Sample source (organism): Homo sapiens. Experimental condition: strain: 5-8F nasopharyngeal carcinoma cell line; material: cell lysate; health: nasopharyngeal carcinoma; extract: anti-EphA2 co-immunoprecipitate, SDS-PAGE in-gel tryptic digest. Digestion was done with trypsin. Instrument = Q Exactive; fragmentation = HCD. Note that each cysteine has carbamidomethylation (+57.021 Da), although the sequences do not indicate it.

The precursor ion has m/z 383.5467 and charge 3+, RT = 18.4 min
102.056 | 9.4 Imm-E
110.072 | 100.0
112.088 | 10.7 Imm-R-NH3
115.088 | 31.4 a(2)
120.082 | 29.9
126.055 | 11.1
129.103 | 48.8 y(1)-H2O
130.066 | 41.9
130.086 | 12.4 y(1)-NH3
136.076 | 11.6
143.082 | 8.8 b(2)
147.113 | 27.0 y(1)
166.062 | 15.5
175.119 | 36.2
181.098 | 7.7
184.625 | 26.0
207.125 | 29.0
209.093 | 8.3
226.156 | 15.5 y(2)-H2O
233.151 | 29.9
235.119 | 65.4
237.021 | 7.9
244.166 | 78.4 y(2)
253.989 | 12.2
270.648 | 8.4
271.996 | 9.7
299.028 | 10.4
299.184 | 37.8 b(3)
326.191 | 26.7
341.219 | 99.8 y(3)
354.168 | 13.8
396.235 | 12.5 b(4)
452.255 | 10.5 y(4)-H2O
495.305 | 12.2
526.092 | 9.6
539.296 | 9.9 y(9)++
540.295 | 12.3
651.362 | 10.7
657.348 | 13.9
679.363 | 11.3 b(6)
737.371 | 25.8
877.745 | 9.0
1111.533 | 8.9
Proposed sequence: AARPPWEPPK
Assignment confidence: 99%
Not ruled out: none
Modified residues: none
Calculated mass: 1147.6138 Da
Mass error: +3.9 ppm
Intensity explained: 41%
From protein: Ribonuclease 3 (DROSHA, Q9NRR4)
Organism: Homo sapiens
Stretches of unproven order: P5-W6